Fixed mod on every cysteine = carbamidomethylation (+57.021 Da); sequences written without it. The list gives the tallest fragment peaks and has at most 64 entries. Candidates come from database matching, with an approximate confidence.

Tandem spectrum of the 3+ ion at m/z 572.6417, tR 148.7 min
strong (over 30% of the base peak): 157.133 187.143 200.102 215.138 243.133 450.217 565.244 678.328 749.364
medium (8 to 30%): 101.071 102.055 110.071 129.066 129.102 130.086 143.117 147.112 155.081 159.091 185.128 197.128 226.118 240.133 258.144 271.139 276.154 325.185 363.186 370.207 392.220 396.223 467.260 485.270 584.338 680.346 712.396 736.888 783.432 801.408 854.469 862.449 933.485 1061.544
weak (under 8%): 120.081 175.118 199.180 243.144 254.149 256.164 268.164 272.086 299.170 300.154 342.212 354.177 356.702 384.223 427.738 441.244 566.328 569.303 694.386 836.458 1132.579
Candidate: TLAGAAVAGAALAIDSSEK, probability 99%
Elemental formula: C73H126N20O27
Monoisotopic mass: 1714.9101 Da
Mass error: -4.0 ppm
Intensity explained: 76%
Cleavages seen: 14 of 18
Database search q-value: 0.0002
Observed mass: 1714.903 Da
Residues the ladder does not order: T1-L2, A3-A6
Matched peaks: 101.071 int(AG-CO), 102.055 Imm-E, 129.066 int(AG), 129.102 y1-H2O, 130.086 y1-NH3, 147.112 y1, 157.133 int(LA-CO), 185.128 int(LA), 187.143 a2, 197.128 b2-H2O, 200.102 int(AGA), 215.138 b2, 256.164 int(AAL), 258.144 y2-H2O, 268.164 b3-H2O, 271.139 int(AGAA), 276.154 y2, 299.170 int(GAAV), 300.154 int(AID), 325.185 b4-H2O, 363.186 y3, 396.223 b5-H2O, 450.217 y4, 467.260 b6-H2O, 485.270 b6, 565.244 y5, 566.328 b7-H2O, 584.338 b7, 678.328 y6, 694.386 b9-H2O, 712.396 b9, 749.364 y7, 783.432 b10, 836.458 b11-H2O, 854.469 b11, 862.449 y8, 933.485 y9, 1061.544 y11, 1132.579 y12

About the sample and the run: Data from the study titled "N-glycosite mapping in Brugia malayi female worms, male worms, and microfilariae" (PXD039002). Species: Brugia malayi. Sample conditions: material: whole worms; time: adult male; treatment: PNGase F deglycosylation in 18O water; extract: total tryptic peptides (no enrichment). Proteins were proteolysed with trypsin. Data acquired on Q Exactive.